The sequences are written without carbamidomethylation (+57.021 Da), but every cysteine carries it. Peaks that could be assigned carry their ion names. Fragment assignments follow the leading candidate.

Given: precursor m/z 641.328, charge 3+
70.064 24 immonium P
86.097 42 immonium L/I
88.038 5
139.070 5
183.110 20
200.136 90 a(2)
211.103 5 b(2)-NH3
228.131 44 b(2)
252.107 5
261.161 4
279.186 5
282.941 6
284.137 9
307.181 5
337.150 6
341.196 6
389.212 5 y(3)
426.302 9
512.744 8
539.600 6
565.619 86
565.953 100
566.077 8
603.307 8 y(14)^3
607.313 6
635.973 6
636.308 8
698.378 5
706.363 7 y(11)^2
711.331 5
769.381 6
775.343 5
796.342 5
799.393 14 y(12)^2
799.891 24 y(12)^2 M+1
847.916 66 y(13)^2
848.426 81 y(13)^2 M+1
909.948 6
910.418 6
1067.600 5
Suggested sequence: NLPWFRPENLEHNQK (90%)
Modifications: none
Calculated mass: 1920.9595 Da
Intensity explained: 54%
Backbone bonds with an ion: 5 of 14
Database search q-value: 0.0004
Protein: NADP-dependent oxidoreductase domain-containing protein (L484_022319, W9QJ44)
Precursor neutral mass: 1920.962 Da

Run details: The sample comes from Morus alba. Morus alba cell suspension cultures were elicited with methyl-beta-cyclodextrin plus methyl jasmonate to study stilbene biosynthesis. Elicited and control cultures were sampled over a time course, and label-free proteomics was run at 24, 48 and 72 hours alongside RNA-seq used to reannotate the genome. Lyophilized cells washed, phenol protein extraction, methanol/ammonium acetate precipitation, trypsin digestion, C18 cleanup; Agilent 1290 UHPLC with AdvanceBio Peptide mapping column, 3-40% ACN gradient, 6550 iFunnel Q-TOF, Auto MS/MS top 20, label-free. Enzyme used for proteolysis: trypsin. Acquisition details: instrument 6550 iFunnel Q-TOF LC/MS, fragmentation CID.